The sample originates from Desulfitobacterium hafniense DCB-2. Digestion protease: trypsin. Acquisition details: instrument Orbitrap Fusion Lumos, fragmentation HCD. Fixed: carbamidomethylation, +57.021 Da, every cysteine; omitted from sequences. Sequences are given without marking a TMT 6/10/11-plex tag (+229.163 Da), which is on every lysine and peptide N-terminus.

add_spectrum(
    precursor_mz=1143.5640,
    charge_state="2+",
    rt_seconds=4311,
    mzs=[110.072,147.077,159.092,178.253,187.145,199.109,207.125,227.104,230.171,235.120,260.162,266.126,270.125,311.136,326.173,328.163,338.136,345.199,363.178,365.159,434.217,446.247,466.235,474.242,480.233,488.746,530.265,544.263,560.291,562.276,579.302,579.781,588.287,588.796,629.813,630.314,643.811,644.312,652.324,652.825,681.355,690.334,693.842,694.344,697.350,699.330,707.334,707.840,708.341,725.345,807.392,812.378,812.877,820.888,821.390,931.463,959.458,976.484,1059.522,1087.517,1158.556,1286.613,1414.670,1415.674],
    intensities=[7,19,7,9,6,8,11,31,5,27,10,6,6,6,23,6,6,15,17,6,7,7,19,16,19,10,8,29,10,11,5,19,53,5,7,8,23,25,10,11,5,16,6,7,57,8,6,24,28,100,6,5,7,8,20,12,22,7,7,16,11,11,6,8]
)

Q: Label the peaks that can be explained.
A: 147.08 = y1 | 260.16 = y2 | 345.20 = b1 | 474.24 = b2 | 588.29 = b3 | 725.35 = b4 | 959.46 = b6 | 1087.52 = b7 | 1158.56 = b8 | 579.78 = b8++ | 1286.61 = b9 | 643.81 = b9++ | 1414.67 = b10 | 707.84 = b10++ | 820.89 = b12++ | 530.27 = y4-NH3 | 707.33 = b4-H2O | 699.33 = b10-NH3++ | 812.38 = b12-NH3++ | 446.25 = a2 | 560.29 = a3 | 697.35 = a4 | 931.46 = a6 | 1059.52 = a7 | 199.11 = internal PE-CO | 207.13 = internal HP-CO | 227.10 = internal PE | 235.12 = internal HP | 266.13 = internal HQ | 326.17 = internal PEV | 328.16 = internal QAQ | 363.18 = internal PHQ | 434.22 = internal PHQA | 562.28 = internal PHQAQ | 690.33 = internal PHQAQQ | 110.07 = immonium H | 159.09 = immonium W | 230.17 = intact tag | 644.31 = b9++ 13C | 708.34 = b10++ 13C | 812.88 = b12-NH3++ 13C | 1415.67 = b10 13C

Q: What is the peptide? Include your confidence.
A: DENHPHQAQQPEVWTIQ [99%]